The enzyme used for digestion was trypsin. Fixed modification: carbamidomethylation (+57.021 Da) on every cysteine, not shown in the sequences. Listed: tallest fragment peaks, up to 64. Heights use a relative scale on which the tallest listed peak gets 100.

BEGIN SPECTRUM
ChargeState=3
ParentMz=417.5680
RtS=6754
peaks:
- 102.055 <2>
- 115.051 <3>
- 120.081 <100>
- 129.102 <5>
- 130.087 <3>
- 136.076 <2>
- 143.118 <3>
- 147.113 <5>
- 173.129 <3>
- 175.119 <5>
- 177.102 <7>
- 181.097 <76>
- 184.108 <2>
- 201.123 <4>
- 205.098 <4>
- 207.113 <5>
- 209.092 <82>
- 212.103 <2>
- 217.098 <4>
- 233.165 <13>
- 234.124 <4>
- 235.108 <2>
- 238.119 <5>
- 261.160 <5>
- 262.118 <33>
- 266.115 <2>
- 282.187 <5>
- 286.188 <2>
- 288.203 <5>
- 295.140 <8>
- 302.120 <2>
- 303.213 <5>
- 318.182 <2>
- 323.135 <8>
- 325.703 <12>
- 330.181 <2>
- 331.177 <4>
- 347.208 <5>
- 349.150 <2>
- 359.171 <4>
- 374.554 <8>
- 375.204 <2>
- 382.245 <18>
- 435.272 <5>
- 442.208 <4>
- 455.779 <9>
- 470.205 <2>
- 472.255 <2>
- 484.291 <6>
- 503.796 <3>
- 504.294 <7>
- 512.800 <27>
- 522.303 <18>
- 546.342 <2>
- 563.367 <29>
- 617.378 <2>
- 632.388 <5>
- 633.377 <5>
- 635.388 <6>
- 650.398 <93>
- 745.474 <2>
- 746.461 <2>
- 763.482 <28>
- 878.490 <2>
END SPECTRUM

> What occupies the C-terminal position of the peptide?
Lysine, written K.

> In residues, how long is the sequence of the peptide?
The peptide has 11 residues.

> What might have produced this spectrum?
EPGGFLSFLRK
Confidence: 99%
Could also be: -

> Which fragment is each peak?
147.113 [y1] | 303.213 [y2] | 563.367 [y4] | 282.187 [y4++] | 650.398 [y5] | 325.703 [y5++] | 763.482 [y6] | 382.245 [y6++] | 455.779 [y7++] | 484.291 [y8++] | 512.800 [y9++] | 374.554 [y10+++] | 129.102 [y1-H2O] | 130.087 [y1-NH3] | 286.188 [y2-NH3] | 546.342 [y4-NH3] | 632.388 [y5-H2O] | 633.377 [y5-NH3] | 745.474 [y6-H2O] | 746.461 [y6-NH3] | 503.796 [y9-H2O++] | 209.092 [b2-H2O] | 266.115 [b3-H2O] | 323.135 [b4-H2O] | 470.205 [b5-H2O] | 102.055 [a1] | 115.051 [internal GG] | 173.129 [internal LS-CO] | 177.102 [internal GF-CO] | 201.123 [internal LS] | 205.098 [internal GF] | 207.113 [internal SF-CO] | 212.103 [internal PGG] | 217.098 [internal SF-H2O] | 233.165 [internal FL-CO] | 235.108 [internal SF] | 261.160 [internal FL] | 262.118 [internal GGF] | 318.182 [internal GFL] | 359.171 [internal PGGF] | 375.204 [internal GGFL] | 472.255 [internal PGGFL] | 504.294 [internal SFLR] | 120.081 [immonium F]